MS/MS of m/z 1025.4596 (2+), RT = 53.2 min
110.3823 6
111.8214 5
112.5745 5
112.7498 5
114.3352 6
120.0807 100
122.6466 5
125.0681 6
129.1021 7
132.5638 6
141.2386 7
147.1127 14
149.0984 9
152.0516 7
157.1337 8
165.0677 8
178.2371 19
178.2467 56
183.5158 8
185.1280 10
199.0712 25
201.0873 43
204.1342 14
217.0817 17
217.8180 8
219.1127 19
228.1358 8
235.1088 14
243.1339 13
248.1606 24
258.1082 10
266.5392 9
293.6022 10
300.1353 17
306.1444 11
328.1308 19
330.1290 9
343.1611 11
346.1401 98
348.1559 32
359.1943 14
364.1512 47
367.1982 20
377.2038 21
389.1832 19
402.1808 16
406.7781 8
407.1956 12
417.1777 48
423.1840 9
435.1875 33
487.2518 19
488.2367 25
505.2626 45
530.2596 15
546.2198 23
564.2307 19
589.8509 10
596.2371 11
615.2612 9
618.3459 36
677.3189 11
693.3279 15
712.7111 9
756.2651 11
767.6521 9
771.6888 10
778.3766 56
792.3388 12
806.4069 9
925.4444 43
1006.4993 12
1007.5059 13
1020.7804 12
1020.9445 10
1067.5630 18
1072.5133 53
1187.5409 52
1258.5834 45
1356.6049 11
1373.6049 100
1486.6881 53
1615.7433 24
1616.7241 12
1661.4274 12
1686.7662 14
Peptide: ESFAEIDADFFC(+57.02)LQETK
Estimated probability: 0.99
Molecular formula: C91H132N20O32S; Precursor error: +0.5 ppm; Cleavages seen: 15 of 16; Protein match: Exodeoxyribonuclease III (xth, A0A0H5B0A6); Protein's organism: Prevotella intermedia; Observed mass: 2048.905 Da; Order taken from the database: E1-S2
Peak identities: 147.1127 = y1, 248.1606 = y2, 377.2038 = y3, 505.2626 = y4, 618.3459 = y5, 778.3766 = y6, 925.4444 = y7, 1072.5133 = y8, 1187.5409 = y9, 1258.5834 = y10, 1373.6049 = y11, 1486.6881 = y12, 1615.7433 = y13, 1686.7662 = y14, 217.0817 = b2, 364.1512 = b3, 435.1875 = b4, 564.2307 = b5, 677.3189 = b6, 792.3388 = b7, 129.1021 = y1-H2O, 359.1943 = y3-H2O, 487.2518 = y4-H2O, 488.2367 = y4-NH3, 199.0712 = b2-H2O, 346.1401 = b3-H2O, 417.1777 = b4-H2O, 546.2198 = b5-H2O, 407.1956 = a4, 201.0873 = internal AE, 219.1127 = internal FA, 235.1088 = internal SF, 243.1339 = internal EI, 258.1082 = internal QE, 306.1444 = internal SFA, 348.1559 = internal FAE, 402.1808 = internal C(+57.02)LQ, 120.0807 = immonium F

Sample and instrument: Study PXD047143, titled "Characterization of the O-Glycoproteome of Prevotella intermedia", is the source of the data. Origin (species): Prevotella intermedia ATCC 25611 = DSM 20706. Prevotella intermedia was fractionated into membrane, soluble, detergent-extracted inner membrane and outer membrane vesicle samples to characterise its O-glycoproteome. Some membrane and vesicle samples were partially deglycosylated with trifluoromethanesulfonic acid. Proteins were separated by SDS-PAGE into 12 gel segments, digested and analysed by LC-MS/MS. Conditions of this sample: strain: ATCC 25611. Cleavage enzyme: trypsin. Tandem mass spectra were obtained on Orbitrap Fusion Lumos by means of HCD fragmentation.